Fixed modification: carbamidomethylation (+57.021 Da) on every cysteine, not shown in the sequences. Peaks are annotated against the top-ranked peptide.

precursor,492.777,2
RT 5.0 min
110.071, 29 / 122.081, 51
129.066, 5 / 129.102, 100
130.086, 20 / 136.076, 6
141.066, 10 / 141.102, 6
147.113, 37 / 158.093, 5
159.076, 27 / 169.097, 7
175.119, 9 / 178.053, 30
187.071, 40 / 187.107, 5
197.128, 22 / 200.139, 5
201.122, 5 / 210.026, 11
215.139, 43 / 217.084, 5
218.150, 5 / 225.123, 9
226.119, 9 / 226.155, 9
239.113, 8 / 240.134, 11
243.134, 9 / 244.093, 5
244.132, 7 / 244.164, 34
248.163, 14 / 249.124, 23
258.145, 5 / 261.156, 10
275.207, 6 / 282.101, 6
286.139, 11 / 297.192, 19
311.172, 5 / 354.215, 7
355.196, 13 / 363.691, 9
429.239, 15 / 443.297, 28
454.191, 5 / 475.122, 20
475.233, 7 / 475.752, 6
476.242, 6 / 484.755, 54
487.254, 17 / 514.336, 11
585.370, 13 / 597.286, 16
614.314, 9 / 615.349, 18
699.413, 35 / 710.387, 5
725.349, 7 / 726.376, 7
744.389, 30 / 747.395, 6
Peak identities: 129.102 y1-H2O, 130.086 y1-NH3, 147.113 y1, 159.076 a2, 187.071 b2, 240.134 internal AAP, 258.145 a3, 275.207 y2, 286.139 b3, 297.192 internal PAK, 311.172 internal AAPA, 443.297 y4, 454.191 b5-NH3, 514.336 y5, 585.370 y6, 699.413 y7
Suggested sequence: DAVNAAPAKK, 99%
Elemental formula: C42H73N13O14; Intensity explained: 36%; Backbone bonds with an ion: 7 of 9; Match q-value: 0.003

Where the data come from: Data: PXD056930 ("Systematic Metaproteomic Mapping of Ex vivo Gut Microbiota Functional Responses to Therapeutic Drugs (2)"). Sample conditions: organism: human gut metagenome; material: feces (ex vivo cultured gut microbiota). The sample was digested using trypsin. Spectra from Orbitrap Exploris 480, fragmentation method HCD.